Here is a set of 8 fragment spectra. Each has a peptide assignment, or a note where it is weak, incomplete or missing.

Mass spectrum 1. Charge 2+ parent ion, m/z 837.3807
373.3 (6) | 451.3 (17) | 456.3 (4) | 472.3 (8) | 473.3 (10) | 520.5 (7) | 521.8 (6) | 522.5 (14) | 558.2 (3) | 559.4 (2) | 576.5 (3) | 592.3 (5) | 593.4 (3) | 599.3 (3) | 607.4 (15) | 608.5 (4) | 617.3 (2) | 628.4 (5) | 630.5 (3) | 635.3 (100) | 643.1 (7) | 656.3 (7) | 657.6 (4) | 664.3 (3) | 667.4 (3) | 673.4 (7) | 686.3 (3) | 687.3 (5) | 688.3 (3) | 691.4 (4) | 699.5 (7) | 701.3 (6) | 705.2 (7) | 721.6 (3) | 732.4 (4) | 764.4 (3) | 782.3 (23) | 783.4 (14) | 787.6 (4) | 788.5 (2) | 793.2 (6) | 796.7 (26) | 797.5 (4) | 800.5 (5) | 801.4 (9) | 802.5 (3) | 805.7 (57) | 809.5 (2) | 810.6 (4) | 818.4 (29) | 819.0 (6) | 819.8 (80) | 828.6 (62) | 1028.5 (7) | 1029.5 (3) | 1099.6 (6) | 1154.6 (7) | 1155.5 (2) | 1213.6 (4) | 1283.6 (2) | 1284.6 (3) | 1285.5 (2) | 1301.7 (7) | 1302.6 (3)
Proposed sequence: EFIANAGNAEHM(+15.99)PEK
Confidence: 99%
Peak labels:
373.3 (6) y3 | 451.3 (17) unassigned | 456.3 (4) unassigned | 472.3 (8) unassigned | 473.3 (10) unassigned | 520.5 (7) y4 | 521.8 (6) unassigned | 522.5 (14) unassigned | 558.2 (3) b5-NH3 | 559.4 (2) unassigned | 576.5 (3) unassigned | 592.3 (5) unassigned | 593.4 (3) unassigned | 599.3 (3) unassigned | 607.4 (15) y11++ | 608.5 (4) unassigned | 617.3 (2) unassigned | 628.4 (5) b6-H2O | 630.5 (3) unassigned | 635.3 (100) unassigned | 643.1 (7) unassigned | 656.3 (7) unassigned | 657.6 (4) unassigned | 664.3 (3) unassigned | 667.4 (3) unassigned | 673.4 (7) unassigned | 686.3 (3) b7-NH3 | 687.3 (5) unassigned | 688.3 (3) unassigned | 691.4 (4) unassigned | 699.5 (7) unassigned | 701.3 (6) unassigned | 705.2 (7) unassigned | 721.6 (3) unassigned | 732.4 (4) unassigned | 764.4 (3) unassigned | 782.3 (23) unassigned | 783.4 (14) unassigned | 787.6 (4) unassigned | 788.5 (2) unassigned | 793.2 (6) unassigned | 796.7 (26) unassigned | 797.5 (4) unassigned | 800.5 (5) b8-NH3 | 801.4 (9) unassigned | 802.5 (3) unassigned | 805.7 (57) unassigned | 809.5 (2) unassigned | 810.6 (4) unassigned | 818.4 (29) unassigned | 819.0 (6) unassigned | 819.8 (80) unassigned | 828.6 (62) precursor-H2O++ | 1028.5 (7) y9 | 1029.5 (3) y9 isotope | 1099.6 (6) y10 | 1154.6 (7) b11 | 1155.5 (2) b11 isotope | 1213.6 (4) y11 | 1283.6 (2) b12-H2O | 1284.6 (3) unassigned | 1285.5 (2) unassigned | 1301.7 (7) b12 | 1302.6 (3) b12 isotope

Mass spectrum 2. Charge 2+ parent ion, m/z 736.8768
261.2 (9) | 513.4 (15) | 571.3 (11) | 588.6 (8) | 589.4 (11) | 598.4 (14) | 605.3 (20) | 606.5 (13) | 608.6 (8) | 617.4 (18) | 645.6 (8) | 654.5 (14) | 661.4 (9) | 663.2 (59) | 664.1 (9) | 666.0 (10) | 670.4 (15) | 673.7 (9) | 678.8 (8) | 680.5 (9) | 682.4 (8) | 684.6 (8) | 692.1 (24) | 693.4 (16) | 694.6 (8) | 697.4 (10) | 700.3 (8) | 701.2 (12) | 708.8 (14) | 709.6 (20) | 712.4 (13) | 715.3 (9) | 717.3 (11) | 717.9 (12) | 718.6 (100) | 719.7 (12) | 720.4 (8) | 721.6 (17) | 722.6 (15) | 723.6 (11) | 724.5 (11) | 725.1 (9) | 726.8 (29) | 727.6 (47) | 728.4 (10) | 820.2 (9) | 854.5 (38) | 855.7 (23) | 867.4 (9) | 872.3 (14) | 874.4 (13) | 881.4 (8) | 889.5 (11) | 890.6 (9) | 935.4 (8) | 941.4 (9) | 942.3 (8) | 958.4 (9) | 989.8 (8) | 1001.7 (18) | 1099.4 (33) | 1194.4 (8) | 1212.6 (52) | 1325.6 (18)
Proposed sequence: GDSVLEGNDLVIIE
Confidence: 90%
Peak labels:
261.2 (9) y2 | 513.4 (15) unassigned | 571.3 (11) unassigned | 588.6 (8) unassigned | 589.4 (11) unassigned | 598.4 (14) unassigned | 605.3 (20) unassigned | 606.5 (13) unassigned | 608.6 (8) unassigned | 617.4 (18) unassigned | 645.6 (8) unassigned | 654.5 (14) unassigned | 661.4 (9) unassigned | 663.2 (59) unassigned | 664.1 (9) unassigned | 666.0 (10) unassigned | 670.4 (15) unassigned | 673.7 (9) unassigned | 678.8 (8) unassigned | 680.5 (9) unassigned | 682.4 (8) unassigned | 684.6 (8) unassigned | 692.1 (24) unassigned | 693.4 (16) unassigned | 694.6 (8) unassigned | 697.4 (10) unassigned | 700.3 (8) unassigned | 701.2 (12) unassigned | 708.8 (14) unassigned | 709.6 (20) unassigned | 712.4 (13) unassigned | 715.3 (9) unassigned | 717.3 (11) unassigned | 717.9 (12) unassigned | 718.6 (100) unassigned | 719.7 (12) unassigned | 720.4 (8) unassigned | 721.6 (17) unassigned | 722.6 (15) unassigned | 723.6 (11) unassigned | 724.5 (11) unassigned | 725.1 (9) unassigned | 726.8 (29) unassigned | 727.6 (47) precursor-H2O++ | 728.4 (10) unassigned | 820.2 (9) unassigned | 854.5 (38) unassigned | 855.7 (23) unassigned | 867.4 (9) unassigned | 872.3 (14) y8 | 874.4 (13) unassigned | 881.4 (8) unassigned | 889.5 (11) unassigned | 890.6 (9) unassigned | 935.4 (8) unassigned | 941.4 (9) unassigned | 942.3 (8) unassigned | 958.4 (9) unassigned | 989.8 (8) unassigned | 1001.7 (18) unassigned | 1099.4 (33) b11 | 1194.4 (8) b12-H2O | 1212.6 (52) b12 | 1325.6 (18) b13

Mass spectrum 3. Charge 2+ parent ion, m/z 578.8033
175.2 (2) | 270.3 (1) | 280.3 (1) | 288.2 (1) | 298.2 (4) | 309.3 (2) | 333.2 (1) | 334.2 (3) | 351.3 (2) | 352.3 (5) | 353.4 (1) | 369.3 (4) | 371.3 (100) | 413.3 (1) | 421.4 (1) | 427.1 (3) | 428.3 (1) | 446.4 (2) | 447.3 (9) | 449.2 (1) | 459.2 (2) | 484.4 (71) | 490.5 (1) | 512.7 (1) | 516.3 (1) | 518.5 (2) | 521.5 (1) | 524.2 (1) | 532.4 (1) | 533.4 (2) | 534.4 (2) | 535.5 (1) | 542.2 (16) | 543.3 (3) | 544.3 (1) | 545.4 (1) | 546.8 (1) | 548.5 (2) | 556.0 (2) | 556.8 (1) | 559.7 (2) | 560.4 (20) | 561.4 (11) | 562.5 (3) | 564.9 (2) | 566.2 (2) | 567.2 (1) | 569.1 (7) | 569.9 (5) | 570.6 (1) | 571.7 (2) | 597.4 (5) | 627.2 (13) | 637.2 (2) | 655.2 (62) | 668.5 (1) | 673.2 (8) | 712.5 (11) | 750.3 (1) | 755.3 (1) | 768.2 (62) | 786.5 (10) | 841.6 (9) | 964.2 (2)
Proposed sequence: EWEDILPVR
Confidence: 99%
Peak labels:
175.2 (2) y1 | 270.3 (1) unassigned | 280.3 (1) unassigned | 288.2 (1) unassigned | 298.2 (4) b2-H2O | 309.3 (2) unassigned | 333.2 (1) unassigned | 334.2 (3) unassigned | 351.3 (2) unassigned | 352.3 (5) unassigned | 353.4 (1) unassigned | 369.3 (4) unassigned | 371.3 (100) y3 | 413.3 (1) unassigned | 421.4 (1) unassigned | 427.1 (3) b3-H2O | 428.3 (1) unassigned | 446.4 (2) unassigned | 447.3 (9) unassigned | 449.2 (1) unassigned | 459.2 (2) unassigned | 484.4 (71) y4 | 490.5 (1) unassigned | 512.7 (1) unassigned | 516.3 (1) unassigned | 518.5 (2) unassigned | 521.5 (1) unassigned | 524.2 (1) unassigned | 532.4 (1) unassigned | 533.4 (2) unassigned | 534.4 (2) unassigned | 535.5 (1) unassigned | 542.2 (16) b4-H2O | 543.3 (3) unassigned | 544.3 (1) unassigned | 545.4 (1) unassigned | 546.8 (1) unassigned | 548.5 (2) unassigned | 556.0 (2) unassigned | 556.8 (1) unassigned | 559.7 (2) unassigned | 560.4 (20) b4 | 561.4 (11) unassigned | 562.5 (3) unassigned | 564.9 (2) unassigned | 566.2 (2) unassigned | 567.2 (1) unassigned | 569.1 (7) unassigned | 569.9 (5) unassigned | 570.6 (1) unassigned | 571.7 (2) unassigned | 597.4 (5) y5 | 627.2 (13) unassigned | 637.2 (2) unassigned | 655.2 (62) unassigned | 668.5 (1) unassigned | 673.2 (8) b5 | 712.5 (11) y6 | 750.3 (1) unassigned | 755.3 (1) unassigned | 768.2 (62) unassigned | 786.5 (10) b6 | 841.6 (9) y7 | 964.2 (2) unassigned

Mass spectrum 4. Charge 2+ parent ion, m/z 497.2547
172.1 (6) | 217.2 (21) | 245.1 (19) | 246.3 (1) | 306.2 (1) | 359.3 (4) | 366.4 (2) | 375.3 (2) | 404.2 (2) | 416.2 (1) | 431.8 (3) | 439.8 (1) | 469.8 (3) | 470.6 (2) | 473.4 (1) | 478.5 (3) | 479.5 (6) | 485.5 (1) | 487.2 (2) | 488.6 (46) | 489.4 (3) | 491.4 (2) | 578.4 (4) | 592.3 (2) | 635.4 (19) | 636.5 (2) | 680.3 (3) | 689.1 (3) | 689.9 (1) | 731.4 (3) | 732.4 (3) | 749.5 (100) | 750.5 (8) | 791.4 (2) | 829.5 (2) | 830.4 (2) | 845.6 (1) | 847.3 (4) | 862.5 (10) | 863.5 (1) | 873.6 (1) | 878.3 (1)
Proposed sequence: MLNGSSSAVK
Confidence: 99%
Peak labels:
172.1 (6) unassigned | 217.2 (21) a2 | 245.1 (19) b2 | 246.3 (1) unassigned | 306.2 (1) unassigned | 359.3 (4) b3 | 366.4 (2) unassigned | 375.3 (2) y8++ | 404.2 (2) y4 | 416.2 (1) unassigned | 431.8 (3) y9++ | 439.8 (1) unassigned | 469.8 (3) unassigned | 470.6 (2) unassigned | 473.4 (1) unassigned | 478.5 (3) unassigned | 479.5 (6) unassigned | 485.5 (1) unassigned | 487.2 (2) unassigned | 488.6 (46) precursor-H2O++ | 489.4 (3) unassigned | 491.4 (2) unassigned | 578.4 (4) y6 | 592.3 (2) unassigned | 635.4 (19) y7 | 636.5 (2) y7 isotope | 680.3 (3) unassigned | 689.1 (3) unassigned | 689.9 (1) unassigned | 731.4 (3) unassigned | 732.4 (3) y8-NH3 | 749.5 (100) y8 | 750.5 (8) y8 isotope | 791.4 (2) unassigned | 829.5 (2) b9-H2O | 830.4 (2) b9-NH3 | 845.6 (1) unassigned | 847.3 (4) b9 | 862.5 (10) y9 | 863.5 (1) y9 isotope | 873.6 (1) unassigned | 878.3 (1) unassigned

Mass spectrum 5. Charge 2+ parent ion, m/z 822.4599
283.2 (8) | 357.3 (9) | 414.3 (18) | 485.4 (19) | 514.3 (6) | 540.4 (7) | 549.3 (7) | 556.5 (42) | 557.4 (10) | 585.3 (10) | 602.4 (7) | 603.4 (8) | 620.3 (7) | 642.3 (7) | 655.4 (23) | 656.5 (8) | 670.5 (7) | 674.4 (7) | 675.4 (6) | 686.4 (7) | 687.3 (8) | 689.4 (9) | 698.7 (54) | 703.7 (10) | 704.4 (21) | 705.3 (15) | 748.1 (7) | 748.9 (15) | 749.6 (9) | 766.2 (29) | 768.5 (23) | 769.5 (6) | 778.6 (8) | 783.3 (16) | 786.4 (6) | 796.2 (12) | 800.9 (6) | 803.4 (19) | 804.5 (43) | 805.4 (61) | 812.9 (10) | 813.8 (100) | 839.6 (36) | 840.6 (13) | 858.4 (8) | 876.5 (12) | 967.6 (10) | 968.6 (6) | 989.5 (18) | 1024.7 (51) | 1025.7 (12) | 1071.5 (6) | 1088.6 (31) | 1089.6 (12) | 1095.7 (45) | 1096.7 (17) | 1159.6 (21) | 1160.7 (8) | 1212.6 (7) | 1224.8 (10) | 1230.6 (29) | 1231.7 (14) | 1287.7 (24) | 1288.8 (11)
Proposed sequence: FTGNEAGKALVAAGPKL
Confidence: 99%
Peak labels:
283.2 (8) unassigned | 357.3 (9) y3 | 414.3 (18) y4 | 485.4 (19) y5 | 514.3 (6) unassigned | 540.4 (7) unassigned | 549.3 (7) b5 | 556.5 (42) y6 | 557.4 (10) y6 isotope | 585.3 (10) unassigned | 602.4 (7) b6-H2O | 603.4 (8) b6-NH3 | 620.3 (7) b6 | 642.3 (7) unassigned | 655.4 (23) y7 | 656.5 (8) y7 isotope | 670.5 (7) unassigned | 674.4 (7) unassigned | 675.4 (6) unassigned | 686.4 (7) unassigned | 687.3 (8) unassigned | 689.4 (9) y15-H2O++ | 698.7 (54) y15++ | 703.7 (10) unassigned | 704.4 (21) unassigned | 705.3 (15) unassigned | 748.1 (7) unassigned | 748.9 (15) y16++ | 749.6 (9) unassigned | 766.2 (29) unassigned | 768.5 (23) y8 | 769.5 (6) y8 isotope | 778.6 (8) unassigned | 783.3 (16) unassigned | 786.4 (6) unassigned | 796.2 (12) unassigned | 800.9 (6) unassigned | 803.4 (19) unassigned | 804.5 (43) unassigned | 805.4 (61) b8 | 812.9 (10) unassigned | 813.8 (100) precursor-H2O++ | 839.6 (36) y9 | 840.6 (13) y9 isotope | 858.4 (8) b9-H2O | 876.5 (12) b9 | 967.6 (10) y10 | 968.6 (6) y10 isotope | 989.5 (18) b10 | 1024.7 (51) y11 | 1025.7 (12) y11 isotope | 1071.5 (6) b11-NH3 | 1088.6 (31) b11 | 1089.6 (12) b11 isotope | 1095.7 (45) y12 | 1096.7 (17) y12 isotope | 1159.6 (21) b12 | 1160.7 (8) b12 isotope | 1212.6 (7) b13-H2O | 1224.8 (10) y13 | 1230.6 (29) b13 | 1231.7 (14) b13 isotope | 1287.7 (24) b14 | 1288.8 (11) b14 isotope

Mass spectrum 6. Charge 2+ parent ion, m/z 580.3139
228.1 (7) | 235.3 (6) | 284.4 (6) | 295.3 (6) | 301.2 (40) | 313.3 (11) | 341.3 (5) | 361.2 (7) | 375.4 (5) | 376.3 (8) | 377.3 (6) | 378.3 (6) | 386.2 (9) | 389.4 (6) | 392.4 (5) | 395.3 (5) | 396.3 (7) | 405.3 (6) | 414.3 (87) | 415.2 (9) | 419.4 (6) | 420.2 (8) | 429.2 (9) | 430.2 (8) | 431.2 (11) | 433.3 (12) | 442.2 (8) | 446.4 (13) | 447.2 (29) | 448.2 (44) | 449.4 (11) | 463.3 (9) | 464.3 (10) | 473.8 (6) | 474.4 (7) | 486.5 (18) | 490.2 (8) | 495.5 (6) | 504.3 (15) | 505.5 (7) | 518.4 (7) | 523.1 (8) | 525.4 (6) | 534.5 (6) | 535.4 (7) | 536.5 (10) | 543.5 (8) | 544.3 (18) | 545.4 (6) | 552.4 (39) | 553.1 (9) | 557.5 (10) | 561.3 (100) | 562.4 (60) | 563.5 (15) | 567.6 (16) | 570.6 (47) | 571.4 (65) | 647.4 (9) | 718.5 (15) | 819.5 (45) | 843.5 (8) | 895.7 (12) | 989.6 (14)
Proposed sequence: GIGLTAEEIEK
Confidence: 99%
Peak labels:
228.1 (7) b3 | 235.3 (6) unassigned | 284.4 (6) unassigned | 295.3 (6) unassigned | 301.2 (40) unassigned | 313.3 (11) a4 | 341.3 (5) b4 | 361.2 (7) unassigned | 375.4 (5) unassigned | 376.3 (8) unassigned | 377.3 (6) unassigned | 378.3 (6) unassigned | 386.2 (9) unassigned | 389.4 (6) y3 | 392.4 (5) unassigned | 395.3 (5) unassigned | 396.3 (7) unassigned | 405.3 (6) unassigned | 414.3 (87) unassigned | 415.2 (9) unassigned | 419.4 (6) unassigned | 420.2 (8) unassigned | 429.2 (9) unassigned | 430.2 (8) unassigned | 431.2 (11) unassigned | 433.3 (12) unassigned | 442.2 (8) b5 | 446.4 (13) unassigned | 447.2 (29) unassigned | 448.2 (44) unassigned | 449.4 (11) unassigned | 463.3 (9) unassigned | 464.3 (10) unassigned | 473.8 (6) unassigned | 474.4 (7) unassigned | 486.5 (18) unassigned | 490.2 (8) unassigned | 495.5 (6) unassigned | 504.3 (15) unassigned | 505.5 (7) unassigned | 518.4 (7) y4 | 523.1 (8) unassigned | 525.4 (6) unassigned | 534.5 (6) unassigned | 535.4 (7) unassigned | 536.5 (10) unassigned | 543.5 (8) unassigned | 544.3 (18) unassigned | 545.4 (6) unassigned | 552.4 (39) unassigned | 553.1 (9) unassigned | 557.5 (10) unassigned | 561.3 (100) unassigned | 562.4 (60) unassigned | 563.5 (15) unassigned | 567.6 (16) unassigned | 570.6 (47) unassigned | 571.4 (65) precursor-H2O++ | 647.4 (9) y5 | 718.5 (15) y6 | 819.5 (45) y7 | 843.5 (8) unassigned | 895.7 (12) unassigned | 989.6 (14) y9

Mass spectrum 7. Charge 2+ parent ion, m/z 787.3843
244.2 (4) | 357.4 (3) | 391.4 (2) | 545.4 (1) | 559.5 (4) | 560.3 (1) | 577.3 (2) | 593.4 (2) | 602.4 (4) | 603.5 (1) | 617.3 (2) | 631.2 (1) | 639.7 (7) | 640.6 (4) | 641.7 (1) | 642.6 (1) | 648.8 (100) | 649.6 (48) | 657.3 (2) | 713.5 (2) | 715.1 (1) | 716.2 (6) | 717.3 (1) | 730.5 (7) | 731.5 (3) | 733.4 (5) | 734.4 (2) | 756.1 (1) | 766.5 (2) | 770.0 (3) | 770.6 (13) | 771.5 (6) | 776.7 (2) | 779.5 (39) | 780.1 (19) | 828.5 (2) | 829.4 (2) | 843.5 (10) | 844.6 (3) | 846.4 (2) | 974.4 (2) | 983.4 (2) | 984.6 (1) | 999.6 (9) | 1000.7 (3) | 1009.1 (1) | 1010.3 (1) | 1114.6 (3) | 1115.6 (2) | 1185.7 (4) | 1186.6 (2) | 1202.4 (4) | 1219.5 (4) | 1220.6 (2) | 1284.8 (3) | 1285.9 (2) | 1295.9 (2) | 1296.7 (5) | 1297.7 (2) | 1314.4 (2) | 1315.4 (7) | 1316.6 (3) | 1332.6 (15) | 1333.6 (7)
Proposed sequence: FMPGGTSLSTTAFTR
Confidence: 60%
Peak labels:
244.2 (4) unassigned | 357.4 (3) unassigned | 391.4 (2) unassigned | 545.4 (1) unassigned | 559.5 (4) unassigned | 560.3 (1) unassigned | 577.3 (2) y5-H2O | 593.4 (2) unassigned | 602.4 (4) unassigned | 603.5 (1) unassigned | 617.3 (2) unassigned | 631.2 (1) unassigned | 639.7 (7) unassigned | 640.6 (4) unassigned | 641.7 (1) unassigned | 642.6 (1) unassigned | 648.8 (100) unassigned | 649.6 (48) unassigned | 657.3 (2) unassigned | 713.5 (2) unassigned | 715.1 (1) unassigned | 716.2 (6) unassigned | 717.3 (1) unassigned | 730.5 (7) unassigned | 731.5 (3) unassigned | 733.4 (5) unassigned | 734.4 (2) unassigned | 756.1 (1) unassigned | 766.5 (2) unassigned | 770.0 (3) unassigned | 770.6 (13) unassigned | 771.5 (6) unassigned | 776.7 (2) unassigned | 779.5 (39) unassigned | 780.1 (19) unassigned | 828.5 (2) unassigned | 829.4 (2) unassigned | 843.5 (10) unassigned | 844.6 (3) unassigned | 846.4 (2) unassigned | 974.4 (2) unassigned | 983.4 (2) unassigned | 984.6 (1) unassigned | 999.6 (9) unassigned | 1000.7 (3) unassigned | 1009.1 (1) unassigned | 1010.3 (1) unassigned | 1114.6 (3) unassigned | 1115.6 (2) unassigned | 1185.7 (4) unassigned | 1186.6 (2) unassigned | 1202.4 (4) unassigned | 1219.5 (4) unassigned | 1220.6 (2) unassigned | 1284.8 (3) unassigned | 1285.9 (2) unassigned | 1295.9 (2) unassigned | 1296.7 (5) unassigned | 1297.7 (2) unassigned | 1314.4 (2) unassigned | 1315.4 (7) unassigned | 1316.6 (3) unassigned | 1332.6 (15) unassigned | 1333.6 (7) unassigned

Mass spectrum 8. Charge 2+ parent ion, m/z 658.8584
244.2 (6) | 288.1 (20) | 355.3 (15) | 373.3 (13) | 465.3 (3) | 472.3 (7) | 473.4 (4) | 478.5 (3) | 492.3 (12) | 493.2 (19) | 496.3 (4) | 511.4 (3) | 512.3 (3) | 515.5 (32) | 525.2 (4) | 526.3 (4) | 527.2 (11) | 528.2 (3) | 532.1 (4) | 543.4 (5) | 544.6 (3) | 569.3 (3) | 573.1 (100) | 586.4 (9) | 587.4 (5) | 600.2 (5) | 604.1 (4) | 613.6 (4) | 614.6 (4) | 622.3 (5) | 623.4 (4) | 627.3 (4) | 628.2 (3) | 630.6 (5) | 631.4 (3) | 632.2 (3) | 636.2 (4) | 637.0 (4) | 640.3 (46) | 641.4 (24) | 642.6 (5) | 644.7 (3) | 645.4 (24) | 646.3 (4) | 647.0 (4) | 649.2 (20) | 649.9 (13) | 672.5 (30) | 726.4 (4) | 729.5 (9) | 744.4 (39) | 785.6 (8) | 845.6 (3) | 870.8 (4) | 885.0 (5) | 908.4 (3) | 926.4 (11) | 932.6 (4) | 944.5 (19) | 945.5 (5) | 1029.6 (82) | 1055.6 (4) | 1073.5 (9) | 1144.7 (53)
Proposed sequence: TADPFIVTVEPK
Confidence: 99%
Peak labels:
244.2 (6) y2 | 288.1 (20) b3 | 355.3 (15) y3-H2O | 373.3 (13) y3 | 465.3 (3) unassigned | 472.3 (7) y4 | 473.4 (4) unassigned | 478.5 (3) unassigned | 492.3 (12) unassigned | 493.2 (19) unassigned | 496.3 (4) unassigned | 511.4 (3) unassigned | 512.3 (3) unassigned | 515.5 (32) y9++ | 525.2 (4) unassigned | 526.3 (4) unassigned | 527.2 (11) unassigned | 528.2 (3) unassigned | 532.1 (4) unassigned | 543.4 (5) unassigned | 544.6 (3) unassigned | 569.3 (3) unassigned | 573.1 (100) y10++ | 586.4 (9) unassigned | 587.4 (5) unassigned | 600.2 (5) unassigned | 604.1 (4) unassigned | 613.6 (4) unassigned | 614.6 (4) unassigned | 622.3 (5) unassigned | 623.4 (4) unassigned | 627.3 (4) b6-H2O | 628.2 (3) unassigned | 630.6 (5) unassigned | 631.4 (3) unassigned | 632.2 (3) unassigned | 636.2 (4) unassigned | 637.0 (4) unassigned | 640.3 (46) unassigned | 641.4 (24) unassigned | 642.6 (5) unassigned | 644.7 (3) unassigned | 645.4 (24) b6 | 646.3 (4) b6 isotope | 647.0 (4) unassigned | 649.2 (20) unassigned | 649.9 (13) precursor-H2O++ | 672.5 (30) y6 | 726.4 (4) b7-H2O | 729.5 (9) unassigned | 744.4 (39) b7 | 785.6 (8) y7 | 845.6 (3) b8 | 870.8 (4) unassigned | 885.0 (5) unassigned | 908.4 (3) unassigned | 926.4 (11) b9-H2O | 932.6 (4) y8 | 944.5 (19) b9 | 945.5 (5) b9 isotope | 1029.6 (82) y9 | 1055.6 (4) b10-H2O | 1073.5 (9) b10 | 1144.7 (53) y10

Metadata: Source species: Bacteroides thetaiotaomicron. Bacteroides thetaiotaomicron strain 3731 was grown on seaweed-derived carrageenan or galactose as the sole carbon source, in triplicate. Soluble, secreted and membrane proteomes were enriched and analysed by LC-MS/MS to find proteins used in seaweed polysaccharide degradation. Proteins were cut into peptides with trypsin. For these measurements the instrument was LTQ Orbitrap Classic. Fragment tolerance: 0.5 m/z.